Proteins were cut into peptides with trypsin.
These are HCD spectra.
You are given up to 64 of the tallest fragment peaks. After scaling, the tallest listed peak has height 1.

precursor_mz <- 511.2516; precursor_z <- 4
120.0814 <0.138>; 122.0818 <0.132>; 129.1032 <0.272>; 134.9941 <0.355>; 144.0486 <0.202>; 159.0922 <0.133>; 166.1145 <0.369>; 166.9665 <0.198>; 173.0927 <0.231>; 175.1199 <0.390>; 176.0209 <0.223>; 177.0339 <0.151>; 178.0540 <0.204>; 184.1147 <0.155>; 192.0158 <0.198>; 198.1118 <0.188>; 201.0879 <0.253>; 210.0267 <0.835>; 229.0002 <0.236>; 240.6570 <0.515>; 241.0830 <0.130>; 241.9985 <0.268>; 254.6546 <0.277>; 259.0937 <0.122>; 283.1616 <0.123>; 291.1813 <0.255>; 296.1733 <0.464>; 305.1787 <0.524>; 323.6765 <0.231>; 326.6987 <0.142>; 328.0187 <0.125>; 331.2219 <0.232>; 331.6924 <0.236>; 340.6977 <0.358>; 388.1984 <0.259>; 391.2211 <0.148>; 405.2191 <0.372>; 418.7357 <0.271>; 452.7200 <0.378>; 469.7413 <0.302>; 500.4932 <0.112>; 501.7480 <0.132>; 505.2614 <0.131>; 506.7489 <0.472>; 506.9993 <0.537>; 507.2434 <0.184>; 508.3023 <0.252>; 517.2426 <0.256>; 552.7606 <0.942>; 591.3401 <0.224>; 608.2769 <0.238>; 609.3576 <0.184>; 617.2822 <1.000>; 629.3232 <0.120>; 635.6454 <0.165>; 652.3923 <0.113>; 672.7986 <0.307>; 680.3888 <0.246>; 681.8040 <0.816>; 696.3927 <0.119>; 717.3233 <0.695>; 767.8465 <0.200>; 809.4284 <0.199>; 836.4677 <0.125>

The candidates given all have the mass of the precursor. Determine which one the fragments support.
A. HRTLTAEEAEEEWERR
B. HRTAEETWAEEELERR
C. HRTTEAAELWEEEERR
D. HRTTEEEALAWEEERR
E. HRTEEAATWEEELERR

Option A.

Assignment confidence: 0.99
Annotated peaks: 159.0922 imm W, 166.1145 y_2++, 173.0927 int TA, 175.1199 y_1+, 198.1118 b_3++, 201.0879 int AE, 241.0830 int EE-H2O, 254.6546 b_4++, 259.0937 int EE, 296.1733 b_5-H2O++, 305.1787 b_5++, 323.6765 y_4++, 331.2219 y_2+, 331.6924 b_6-H2O++, 340.6977 b_6++, 388.1984 y_5++, 405.2191 b_7++, 452.7200 y_6++, 469.7413 b_8++, 505.2614 b_9++, 506.7489 precursor-H2O++++, 506.9993 precursor-NH3++++, 508.3023 b_4+, 517.2426 y_7++, 552.7606 y_8++, 591.3401 b_5-H2O+, 608.2769 y_9-H2O++, 617.2822 y_9++, 629.3232 y_4-NH3+, 635.6454 y_15+++, 652.3923 a_6+, 672.7986 y_10-H2O++, 680.3888 b_6+, 681.8040 y_10++, 717.3233 y_11++, 767.8465 y_12++, 809.4284 b_7+